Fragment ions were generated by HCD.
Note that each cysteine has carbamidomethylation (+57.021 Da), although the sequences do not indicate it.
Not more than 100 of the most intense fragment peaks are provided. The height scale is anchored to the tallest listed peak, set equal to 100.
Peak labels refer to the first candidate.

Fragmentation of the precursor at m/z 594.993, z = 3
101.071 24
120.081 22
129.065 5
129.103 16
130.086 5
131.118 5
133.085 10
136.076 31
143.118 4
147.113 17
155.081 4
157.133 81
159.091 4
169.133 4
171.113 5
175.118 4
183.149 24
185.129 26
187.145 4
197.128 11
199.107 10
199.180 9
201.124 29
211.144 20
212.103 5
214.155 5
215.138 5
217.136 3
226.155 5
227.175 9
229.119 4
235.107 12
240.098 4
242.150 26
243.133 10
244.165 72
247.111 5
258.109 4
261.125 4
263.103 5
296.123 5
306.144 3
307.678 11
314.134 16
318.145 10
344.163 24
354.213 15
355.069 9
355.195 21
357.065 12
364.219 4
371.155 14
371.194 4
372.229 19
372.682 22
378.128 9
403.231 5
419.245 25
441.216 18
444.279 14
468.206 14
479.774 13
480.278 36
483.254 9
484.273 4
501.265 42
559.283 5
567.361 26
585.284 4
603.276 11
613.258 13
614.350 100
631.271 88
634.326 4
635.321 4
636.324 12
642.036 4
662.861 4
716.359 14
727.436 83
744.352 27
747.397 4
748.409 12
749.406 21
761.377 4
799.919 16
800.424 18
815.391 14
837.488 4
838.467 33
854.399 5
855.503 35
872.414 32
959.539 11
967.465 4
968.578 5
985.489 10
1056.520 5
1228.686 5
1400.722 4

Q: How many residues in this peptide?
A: Number of residues: 16.

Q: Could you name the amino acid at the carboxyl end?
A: K = lysine.

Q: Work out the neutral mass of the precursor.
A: From (m/z − 1.00728) × 3 we get 1781.957 Da.

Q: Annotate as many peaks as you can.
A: y5 = 614.35; int(PTDGPY) = 631.27; y6 = 727.44; a2 = 157.13; y2 = 244.17; y4 = 501.27; y7 = 855.50; y7-NH3 = 838.47; immonium Y = 136.08; b2 = 185.13; int(LQ) = 242.15; y7-H2O++ = 419.25; immonium Q = 101.07; int(LP-CO) = 183.15; y3-NH3 = 355.20; int(LP) = 211.14; y3 = 372.23; y14++ isotope = 800.42; y1 = 147.11; y1-H2O = 129.10; int(PTD) = 314.13; y14++ = 799.92; y3-H2O = 354.21; b8 = 815.39; int(PTDGP) = 468.21; int(PTDG) = 371.16; y5++ = 307.68; int(PT) = 199.11; int(LE) = 243.13; int(GPY) = 318.15; y4-H2O = 483.25; int(IL-CO) = 199.18; int(IL) = 227.18; int(PT-CO) = 171.11; int(LE-CO) = 215.14; y10 = 1228.69; y2-H2O = 226.16; int(PTD-H2O) = 296.12; b10 = 1056.52; y8 = 968.58; int(LQ-CO) = 214.16; y1-NH3 = 130.09; int(GP) = 155.08; y12 = 1400.72; int(LEQ) = 371.19; int(EQ) = 258.11; b7-H2O = 634.33; y6++ = 364.22; int(EQ-H2O) = 240.10; y7-H2O = 837.49; int(QILE) = 484.27; int(PY) = 261.13

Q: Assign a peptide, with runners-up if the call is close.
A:
1. ALPTDGPYLQILEQPK (confidence 99%)

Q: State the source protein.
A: Nuclear factor NF-kappa-B p105 subunit (NFKB1, P19838), residues 36 to 51.